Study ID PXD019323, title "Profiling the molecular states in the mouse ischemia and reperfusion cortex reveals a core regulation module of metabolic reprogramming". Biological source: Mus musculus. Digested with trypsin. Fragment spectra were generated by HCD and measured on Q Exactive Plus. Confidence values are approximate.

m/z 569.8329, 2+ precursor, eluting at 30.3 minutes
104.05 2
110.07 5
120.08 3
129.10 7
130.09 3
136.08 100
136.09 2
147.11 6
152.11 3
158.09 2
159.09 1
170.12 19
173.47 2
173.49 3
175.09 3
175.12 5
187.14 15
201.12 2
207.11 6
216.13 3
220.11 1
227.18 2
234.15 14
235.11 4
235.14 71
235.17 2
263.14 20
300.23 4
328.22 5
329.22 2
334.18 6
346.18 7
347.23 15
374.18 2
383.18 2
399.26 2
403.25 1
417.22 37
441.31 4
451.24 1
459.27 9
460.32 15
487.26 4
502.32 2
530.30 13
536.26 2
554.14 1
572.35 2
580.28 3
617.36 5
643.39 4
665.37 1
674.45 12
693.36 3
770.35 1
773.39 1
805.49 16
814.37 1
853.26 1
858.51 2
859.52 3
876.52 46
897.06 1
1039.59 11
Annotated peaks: y1 147.11, y2 234.15, y3 347.23, y4 460.32, y5 674.45, y6 805.49, y6 2+ 403.25, y7 876.52, y8 1039.59, b2 263.14, b3 334.18, y1-H2O 129.10, y1-NH3 130.09, y2-H2O 216.13, y3-H2O 329.22, y7-H2O 858.51, a2 235.14, int. LS 201.12, int. YA-CO 207.11, int. LL 227.18, int. YA 235.11, int. K[+86.0368]L-CO 300.23, int. K[+86.0368]L 328.22, int. MK[+86.0368] 346.18, int. AMK[+86.0368] 417.22, int. K[+86.0368]LL 441.31, int. MK[+86.0368]L 459.27, int. AMK[+86.0368]L 530.30, int. MK[+86.0368]LL 572.35, int. YAMK[+86.0368] 580.28, imm M 104.05, imm Y 136.08
Potential peptides: {"VYAMK[+86.0368]LLSK": 0.90}
Modified residues: hydroxyisobutyrylation on K5; Calculated mass: 1137.6468 Da; Error: +3.9 ppm; Bond coverage: 8 of 8; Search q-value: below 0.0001